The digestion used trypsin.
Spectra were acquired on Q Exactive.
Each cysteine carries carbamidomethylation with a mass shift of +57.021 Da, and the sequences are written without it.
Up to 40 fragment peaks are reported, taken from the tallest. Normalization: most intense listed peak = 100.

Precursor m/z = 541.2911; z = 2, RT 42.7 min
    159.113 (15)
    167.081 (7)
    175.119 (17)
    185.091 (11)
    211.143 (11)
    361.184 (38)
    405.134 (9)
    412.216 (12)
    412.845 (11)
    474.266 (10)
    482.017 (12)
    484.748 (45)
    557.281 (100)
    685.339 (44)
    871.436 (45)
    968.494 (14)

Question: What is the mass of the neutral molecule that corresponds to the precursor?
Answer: 1080.568 Da; that is (m/z − 1.00728) times 2.

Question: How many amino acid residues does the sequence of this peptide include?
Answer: The peptide is 10 residues long.

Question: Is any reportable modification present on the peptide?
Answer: Negative.

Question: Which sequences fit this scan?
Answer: LPSVQPNNGR
Confidence: almost certain, 99%
Other candidates: none close

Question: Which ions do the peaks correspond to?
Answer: 557.28 [y5], 871.44 [y8], 484.75 [y9(2+)], 685.34 [y6], 175.12 [y1], 968.49 [y9], 412.22 [int. PSVQ], 185.09 [int. PS], 211.14 [b2], 167.08 [int. PS-H2O]

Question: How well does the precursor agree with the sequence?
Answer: Using the theoretical m/z of 541.2911, one obtains an error of 0.0 ppm.

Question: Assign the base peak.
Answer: m/z 557.281 is due to y5, that is, the last 5 residues (PNNGR), charge 1+.

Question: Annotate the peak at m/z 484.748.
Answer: The peak at m/z 484.748 is y9(2+): the last 9 residues (PSVQPNNGR), charge 2+.